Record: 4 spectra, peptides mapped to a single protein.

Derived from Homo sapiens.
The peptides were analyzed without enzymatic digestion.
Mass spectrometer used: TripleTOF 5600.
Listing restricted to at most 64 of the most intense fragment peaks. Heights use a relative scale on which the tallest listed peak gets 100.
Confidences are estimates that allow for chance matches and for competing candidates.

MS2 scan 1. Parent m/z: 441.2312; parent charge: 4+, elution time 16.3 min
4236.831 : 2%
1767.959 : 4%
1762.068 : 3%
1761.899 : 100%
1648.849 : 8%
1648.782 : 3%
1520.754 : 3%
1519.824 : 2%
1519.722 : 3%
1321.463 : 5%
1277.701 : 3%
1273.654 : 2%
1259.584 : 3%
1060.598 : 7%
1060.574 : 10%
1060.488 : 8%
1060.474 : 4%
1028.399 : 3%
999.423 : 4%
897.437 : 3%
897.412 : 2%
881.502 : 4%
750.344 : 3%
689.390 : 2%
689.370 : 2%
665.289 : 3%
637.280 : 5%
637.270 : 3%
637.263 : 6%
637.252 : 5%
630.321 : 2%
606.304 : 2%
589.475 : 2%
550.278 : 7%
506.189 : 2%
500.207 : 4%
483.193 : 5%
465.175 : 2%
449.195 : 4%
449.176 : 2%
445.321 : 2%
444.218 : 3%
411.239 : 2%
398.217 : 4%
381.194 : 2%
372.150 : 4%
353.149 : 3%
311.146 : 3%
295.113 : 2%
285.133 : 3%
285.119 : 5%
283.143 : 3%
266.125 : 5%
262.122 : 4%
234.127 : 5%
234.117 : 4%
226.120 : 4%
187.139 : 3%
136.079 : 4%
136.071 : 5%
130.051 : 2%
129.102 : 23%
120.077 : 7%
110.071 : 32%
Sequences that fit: {"LKNFAKYFLHQSHE": 0.99}
Fragment annotation:
4236.831 : 2% [?]
1767.959 : 4% [?]
1762.068 : 3% [?]
1761.899 : 100% [precursor]
1648.849 : 8% [y13]
1648.782 : 3% [?]
1520.754 : 3% [y12]
1519.824 : 2% [?]
1519.722 : 3% [?]
1321.463 : 5% [?]
1277.701 : 3% [?]
1273.654 : 2% [?]
1259.584 : 3% [y10]
1060.598 : 7% [?]
1060.574 : 10% [?]
1060.488 : 8% [y8]
1060.474 : 4% [?]
1028.399 : 3% [?]
999.423 : 4% [?]
897.437 : 3% [?]
897.412 : 2% [y7]
881.502 : 4% [?]
750.344 : 3% [y6]
689.390 : 2% [?]
689.370 : 2% [?]
665.289 : 3% [?]
637.280 : 5% [?]
637.270 : 3% [y5]
637.263 : 6% [?]
637.252 : 5% [?]
630.321 : 2% [y10^2+]
606.304 : 2% [?]
589.475 : 2% [?]
550.278 : 7% [y13^3+]
506.189 : 2% [?]
500.207 : 4% [y4]
483.193 : 5% [y4-NH3]
465.175 : 2% [?]
449.195 : 4% [?]
449.176 : 2% [?]
445.321 : 2% [?]
444.218 : 3% [?]
411.239 : 2% [?]
398.217 : 4% [int FLH]
381.194 : 2% [?]
372.150 : 4% [y3]
353.149 : 3% [?]
311.146 : 3% [?]
295.113 : 2% [?]
285.133 : 3% [?]
285.119 : 5% [y2]
283.143 : 3% [?]
266.125 : 5% [?]
262.122 : 4% [?]
234.127 : 5% [?]
234.117 : 4% [?]
226.120 : 4% [?]
187.139 : 3% [?]
136.079 : 4% [?]
136.071 : 5% [?]
130.051 : 2% [y1-H2O]
129.102 : 23% [?]
120.077 : 7% [?]
110.071 : 32% [Imm-H]

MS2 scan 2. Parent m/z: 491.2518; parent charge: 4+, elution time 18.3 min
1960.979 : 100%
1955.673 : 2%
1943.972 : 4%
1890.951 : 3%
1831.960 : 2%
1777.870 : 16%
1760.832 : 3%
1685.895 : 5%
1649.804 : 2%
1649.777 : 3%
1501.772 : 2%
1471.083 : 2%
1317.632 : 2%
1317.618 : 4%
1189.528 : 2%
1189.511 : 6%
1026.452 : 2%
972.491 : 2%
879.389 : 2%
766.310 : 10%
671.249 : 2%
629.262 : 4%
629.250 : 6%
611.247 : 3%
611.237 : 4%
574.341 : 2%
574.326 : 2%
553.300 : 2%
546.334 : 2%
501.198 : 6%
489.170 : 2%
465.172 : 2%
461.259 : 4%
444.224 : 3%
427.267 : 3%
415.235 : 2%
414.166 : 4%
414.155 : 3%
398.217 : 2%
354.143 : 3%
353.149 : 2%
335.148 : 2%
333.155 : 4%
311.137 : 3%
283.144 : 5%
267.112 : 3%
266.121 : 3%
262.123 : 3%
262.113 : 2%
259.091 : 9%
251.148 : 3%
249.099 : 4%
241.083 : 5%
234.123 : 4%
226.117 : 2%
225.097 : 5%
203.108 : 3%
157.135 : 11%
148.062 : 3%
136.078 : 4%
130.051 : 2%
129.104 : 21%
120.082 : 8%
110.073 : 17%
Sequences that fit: {"ALKNFAKYFLHQSHEE": 0.99}
Fragment annotation:
1960.979 : 100% [?]
1955.673 : 2% [?]
1943.972 : 4% [?]
1890.951 : 3% [y15]
1831.960 : 2% [?]
1777.870 : 16% [y14]
1760.832 : 3% [y14-NH3]
1685.895 : 5% [b14]
1649.804 : 2% [?]
1649.777 : 3% [y13]
1501.772 : 2% [?]
1471.083 : 2% [?]
1317.632 : 2% [?]
1317.618 : 4% [y10]
1189.528 : 2% [y9]
1189.511 : 6% [?]
1026.452 : 2% [y8]
972.491 : 2% [?]
879.389 : 2% [y7]
766.310 : 10% [y6]
671.249 : 2% [?]
629.262 : 4% [?]
629.250 : 6% [y5]
611.247 : 3% [?]
611.237 : 4% [y5-H2O]
574.341 : 2% [b5]
574.326 : 2% [?]
553.300 : 2% [?]
546.334 : 2% [a5]
501.198 : 6% [y4]
489.170 : 2% [?]
465.172 : 2% [?]
461.259 : 4% [?]
444.224 : 3% [?]
427.267 : 3% [b4]
415.235 : 2% [?]
414.166 : 4% [y3]
414.155 : 3% [?]
398.217 : 2% [int FLH]
354.143 : 3% [int SHE]
353.149 : 2% [?]
335.148 : 2% [?]
333.155 : 4% [int NFA]
311.137 : 3% [?]
283.144 : 5% [?]
267.112 : 3% [?]
266.121 : 3% [?]
262.123 : 3% [?]
262.113 : 2% [?]
259.091 : 9% [y2-H2O]
251.148 : 3% [?]
249.099 : 4% [?]
241.083 : 5% [?]
234.123 : 4% [?]
226.117 : 2% [?]
225.097 : 5% [?]
203.108 : 3% [?]
157.135 : 11% [a2]
148.062 : 3% [y1]
136.078 : 4% [Imm-Y]
130.051 : 2% [y1-H2O]
129.104 : 21% [?]
120.082 : 8% [Imm-F]
110.073 : 17% [Imm-H]

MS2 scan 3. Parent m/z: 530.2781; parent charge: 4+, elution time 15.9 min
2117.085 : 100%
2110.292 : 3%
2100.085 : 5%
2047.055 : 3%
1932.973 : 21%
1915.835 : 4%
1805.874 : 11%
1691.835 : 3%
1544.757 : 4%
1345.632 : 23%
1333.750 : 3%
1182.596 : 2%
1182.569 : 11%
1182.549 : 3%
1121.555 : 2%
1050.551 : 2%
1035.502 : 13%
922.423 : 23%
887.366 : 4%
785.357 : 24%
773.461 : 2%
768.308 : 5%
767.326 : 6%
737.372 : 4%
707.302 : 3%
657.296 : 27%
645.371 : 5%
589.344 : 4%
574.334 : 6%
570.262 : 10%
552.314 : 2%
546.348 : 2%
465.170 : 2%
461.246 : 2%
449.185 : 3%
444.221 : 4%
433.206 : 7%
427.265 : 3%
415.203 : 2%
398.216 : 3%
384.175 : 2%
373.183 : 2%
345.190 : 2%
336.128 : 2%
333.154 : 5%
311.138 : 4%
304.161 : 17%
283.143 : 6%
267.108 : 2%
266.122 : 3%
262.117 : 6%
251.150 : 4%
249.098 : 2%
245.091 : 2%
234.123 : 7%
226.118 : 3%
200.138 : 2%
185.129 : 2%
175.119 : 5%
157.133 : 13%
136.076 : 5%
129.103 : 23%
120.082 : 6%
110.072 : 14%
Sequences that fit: {"ALKNFAKYFLHQSHEER": 0.99}
Fragment annotation:
2117.085 : 100% [?]
2110.292 : 3% [?]
2100.085 : 5% [?]
2047.055 : 3% [y16]
1932.973 : 21% [?]
1915.835 : 4% [?]
1805.874 : 11% [y14]
1691.835 : 3% [y13]
1544.757 : 4% [y12]
1345.632 : 23% [y10]
1333.750 : 3% [b11]
1182.596 : 2% [?]
1182.569 : 11% [y9]
1182.549 : 3% [?]
1121.555 : 2% [?]
1050.551 : 2% [?]
1035.502 : 13% [y8]
922.423 : 23% [y7]
887.366 : 4% [?]
785.357 : 24% [y6]
773.461 : 2% [b7]
768.308 : 5% [?]
767.326 : 6% [?]
737.372 : 4% [y11^2+]
707.302 : 3% [?]
657.296 : 27% [y5]
645.371 : 5% [b6]
589.344 : 4% [?]
574.334 : 6% [b5]
570.262 : 10% [y4]
552.314 : 2% [int KYFL]
546.348 : 2% [a5]
465.170 : 2% [?]
461.246 : 2% [int KNFA]
449.185 : 3% [?]
444.221 : 4% [?]
433.206 : 7% [y3]
427.265 : 3% [b4]
415.203 : 2% [y3-H2O]
398.216 : 3% [int FLH]
384.175 : 2% [y6-H2O^2+]
373.183 : 2% [?]
345.190 : 2% [?]
336.128 : 2% [?]
333.154 : 5% [int NFA]
311.138 : 4% [int YF]
304.161 : 17% [y2]
283.143 : 6% [int YF-CO]
267.108 : 2% [int HE]
266.122 : 3% [int HQ]
262.117 : 6% [int NF]
251.150 : 4% [int LH]
249.098 : 2% [int HE-H2O]
245.091 : 2% [?]
234.123 : 7% [int NF-CO]
226.118 : 3% [?]
200.138 : 2% [int AK]
185.129 : 2% [b2]
175.119 : 5% [y1]
157.133 : 13% [a2]
136.076 : 5% [Imm-Y]
129.103 : 23% [?]
120.082 : 6% [Imm-F]
110.072 : 14% [Imm-H]

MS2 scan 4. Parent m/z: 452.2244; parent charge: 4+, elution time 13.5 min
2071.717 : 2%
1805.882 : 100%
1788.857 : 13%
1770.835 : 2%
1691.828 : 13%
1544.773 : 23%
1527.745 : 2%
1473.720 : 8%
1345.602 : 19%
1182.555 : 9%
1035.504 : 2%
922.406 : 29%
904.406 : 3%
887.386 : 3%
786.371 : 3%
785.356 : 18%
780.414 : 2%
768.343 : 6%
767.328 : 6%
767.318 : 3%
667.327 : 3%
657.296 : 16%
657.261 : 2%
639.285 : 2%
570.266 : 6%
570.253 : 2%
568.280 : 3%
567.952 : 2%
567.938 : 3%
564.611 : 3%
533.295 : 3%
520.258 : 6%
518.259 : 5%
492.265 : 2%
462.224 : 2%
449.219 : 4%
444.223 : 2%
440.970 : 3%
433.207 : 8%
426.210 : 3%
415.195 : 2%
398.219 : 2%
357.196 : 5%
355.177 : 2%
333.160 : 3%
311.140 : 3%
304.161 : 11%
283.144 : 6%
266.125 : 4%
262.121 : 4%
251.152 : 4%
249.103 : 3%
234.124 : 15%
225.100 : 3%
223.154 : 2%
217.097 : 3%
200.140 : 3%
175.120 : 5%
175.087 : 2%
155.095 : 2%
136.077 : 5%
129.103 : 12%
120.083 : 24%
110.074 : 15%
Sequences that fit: {"NFAKYFLHQSHEER": 0.99}
Fragment annotation:
2071.717 : 2% [?]
1805.882 : 100% [precursor]
1788.857 : 13% [?]
1770.835 : 2% [?]
1691.828 : 13% [y13]
1544.773 : 23% [y12]
1527.745 : 2% [y12-NH3]
1473.720 : 8% [y11]
1345.602 : 19% [y10]
1182.555 : 9% [y9]
1035.504 : 2% [y8]
922.406 : 29% [y7]
904.406 : 3% [y7-H2O]
887.386 : 3% [?]
786.371 : 3% [y6 iso1]
785.356 : 18% [y6]
780.414 : 2% [?]
768.343 : 6% [y6-NH3]
767.328 : 6% [y6-H2O]
767.318 : 3% [?]
667.327 : 3% [?]
657.296 : 16% [y5]
657.261 : 2% [?]
639.285 : 2% [y5-H2O]
570.266 : 6% [y4]
570.253 : 2% [?]
568.280 : 3% [?]
567.952 : 2% [?]
567.938 : 3% [?]
564.611 : 3% [y13^3+]
533.295 : 3% [?]
520.258 : 6% [?]
518.259 : 5% [y8^2+]
492.265 : 2% [?]
462.224 : 2% [?]
449.219 : 4% [y10^3+]
444.223 : 2% [b4-NH3]
440.970 : 3% [?]
433.207 : 8% [y3]
426.210 : 3% [?]
415.195 : 2% [y3-H2O]
398.219 : 2% [int FLH]
357.196 : 5% [?]
355.177 : 2% [?]
333.160 : 3% [b3]
311.140 : 3% [int YF]
304.161 : 11% [y2]
283.144 : 6% [int YF-CO]
266.125 : 4% [int HQ]
262.121 : 4% [b2]
251.152 : 4% [int LH]
249.103 : 3% [?]
234.124 : 15% [a2]
225.100 : 3% [int SH]
223.154 : 2% [int LH-CO]
217.097 : 3% [?]
200.140 : 3% [int AK]
175.120 : 5% [y1]
175.087 : 2% [?]
155.095 : 2% [?]
136.077 : 5% [Imm-Y]
129.103 : 12% [?]
120.083 : 24% [Imm-F]
110.074 : 15% [Imm-H]

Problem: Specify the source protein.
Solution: Ferritin heavy chain (FTH1, P02794).

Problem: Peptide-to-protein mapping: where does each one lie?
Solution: ALKNFAKYFLHQSHEE (48-63), ALKNFAKYFLHQSHEER (48-64), LKNFAKYFLHQSHE (49-62), NFAKYFLHQSHEER (51-64).

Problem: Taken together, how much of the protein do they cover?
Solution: 17 of the 183 residues, or 9%.